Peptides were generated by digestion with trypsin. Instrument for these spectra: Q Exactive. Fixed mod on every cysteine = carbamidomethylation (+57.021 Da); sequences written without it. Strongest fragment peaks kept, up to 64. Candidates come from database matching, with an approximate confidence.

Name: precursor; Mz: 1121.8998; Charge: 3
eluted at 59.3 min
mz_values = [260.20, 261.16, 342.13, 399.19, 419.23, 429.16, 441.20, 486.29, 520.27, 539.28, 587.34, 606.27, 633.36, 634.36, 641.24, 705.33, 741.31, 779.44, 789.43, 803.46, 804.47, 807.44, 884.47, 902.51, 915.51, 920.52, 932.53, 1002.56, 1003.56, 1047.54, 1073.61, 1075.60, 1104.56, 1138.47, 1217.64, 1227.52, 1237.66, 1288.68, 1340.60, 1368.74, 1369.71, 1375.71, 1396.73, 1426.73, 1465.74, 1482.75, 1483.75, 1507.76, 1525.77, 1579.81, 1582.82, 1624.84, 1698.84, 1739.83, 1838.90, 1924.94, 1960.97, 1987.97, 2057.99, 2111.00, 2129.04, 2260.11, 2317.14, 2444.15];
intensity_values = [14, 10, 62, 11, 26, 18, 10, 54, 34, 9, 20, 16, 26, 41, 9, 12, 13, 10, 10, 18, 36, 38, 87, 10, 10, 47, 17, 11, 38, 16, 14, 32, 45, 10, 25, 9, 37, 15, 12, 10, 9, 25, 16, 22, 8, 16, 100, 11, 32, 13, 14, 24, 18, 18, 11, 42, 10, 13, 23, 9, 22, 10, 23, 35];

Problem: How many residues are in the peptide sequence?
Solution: A total of 30 residues.

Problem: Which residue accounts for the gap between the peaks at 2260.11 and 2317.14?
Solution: The gap is 57.03, which matches glycine (G), residue mass 57.02.

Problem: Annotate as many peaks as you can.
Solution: 260.20 y2 +IK | 486.29 y4 +PE | 587.34 y5 +T | 884.47 y8 +PAE | 1047.54 y9 +Y | 1104.56 y10 +G | 1217.64 y11 +L | 1288.68 y12 +A | 1375.71 y13 +S | 1579.81 y15 +GF | 1739.83 y16 +C | 1838.90 y17 +V | 2444.15 y22 | 807.44 b7 | 920.52 b8 +I | 1396.73 b12 | 1525.77 b13 +E | 1624.84 b14 +V | 2260.11 b20 | 2317.14 b21 +G | 539.28 b5-H2O | 789.43 b7-H2O | 902.51 b8-H2O | 1507.76 b13-H2O | 2057.99 b18-H2O | 2129.04 b19-H2O | 779.44 a7 | 1368.74 a12 | 399.19 internal PAET | 606.27 internal PQNHE | 705.33 internal PQNHEV

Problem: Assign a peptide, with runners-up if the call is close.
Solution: EVLNTLHIPQNHEVCGFSALGYPAETPEIK - almost certain

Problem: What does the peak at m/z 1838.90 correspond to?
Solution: Assignment for m/z 1838.90: y17, i.e. the last 17 residues (VCGFSALGYPAETPEIK), charge 1+.